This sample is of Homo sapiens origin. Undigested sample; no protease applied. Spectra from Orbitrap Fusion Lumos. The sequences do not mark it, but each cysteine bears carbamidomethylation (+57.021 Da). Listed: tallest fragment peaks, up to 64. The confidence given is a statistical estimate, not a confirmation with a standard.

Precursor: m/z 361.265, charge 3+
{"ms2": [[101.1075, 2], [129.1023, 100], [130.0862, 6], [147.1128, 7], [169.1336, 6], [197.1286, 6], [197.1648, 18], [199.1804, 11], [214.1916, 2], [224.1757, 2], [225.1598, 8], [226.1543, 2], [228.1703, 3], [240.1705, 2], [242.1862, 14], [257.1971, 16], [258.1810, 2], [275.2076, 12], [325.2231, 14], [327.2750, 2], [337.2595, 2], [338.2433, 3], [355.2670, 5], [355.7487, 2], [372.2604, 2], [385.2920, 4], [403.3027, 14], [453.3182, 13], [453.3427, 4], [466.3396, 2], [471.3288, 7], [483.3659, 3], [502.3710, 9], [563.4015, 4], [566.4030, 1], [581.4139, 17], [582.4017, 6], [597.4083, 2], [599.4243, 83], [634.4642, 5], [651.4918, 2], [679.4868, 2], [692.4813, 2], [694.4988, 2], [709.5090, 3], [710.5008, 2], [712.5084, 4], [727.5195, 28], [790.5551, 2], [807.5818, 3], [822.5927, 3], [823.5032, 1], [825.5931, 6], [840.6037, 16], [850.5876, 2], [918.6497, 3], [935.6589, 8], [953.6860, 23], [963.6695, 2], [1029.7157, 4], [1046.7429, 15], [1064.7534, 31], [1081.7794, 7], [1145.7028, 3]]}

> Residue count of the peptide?
9 residues in total.

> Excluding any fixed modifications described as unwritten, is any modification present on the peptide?
No.

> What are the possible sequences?
1. KILKPVKKK (99%)

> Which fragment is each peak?
- a1, 101.1075
- y1-18, 129.1023
- y1-17, 130.0862
- y1, 147.1128
- b3-18(2+), 169.1336
- internal-PV, 197.1286
- a2, 214.1916
- b2-18, 224.1757
- b2-17, 225.1598
- internal-KP, 226.1543
- internal-VK, 228.1703
- b2, 242.1862
- y2-18, 257.1971
- y2-17, 258.1810
- y2, 275.2076
- internal-KPV, 325.2231
- a3, 327.2750
- b3-18, 337.2595
- b3-17, 338.2433
- b3, 355.2670
- y6-17(2+), 355.7487
- y3-18, 385.2920
- y3, 403.3027
- internal-KPVK, 453.3182
- b4-17, 466.3396
- b4, 483.3659
- y4, 502.3710
- y5-17, 582.4017
- y5, 599.4243
- a6, 651.4918
- b6, 679.4868
- y6, 727.5195
- b7-17, 790.5551
- b7, 807.5818
- y7, 840.6037
- b8-17, 918.6497
- y8, 953.6860
- parent, 1081.7794

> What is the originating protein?
Casein kinase II subunit alpha (CSNK2A1, P68400), residues 68 to 76; number of other genes with the same peptide: 2.

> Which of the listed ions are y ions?
y1, y2, y3, y4, y5, y6, y7 and y8.

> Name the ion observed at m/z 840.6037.
m/z 840.6037 corresponds to y7, i.e. the last 7 residues (LKPVKKK), charge 1+.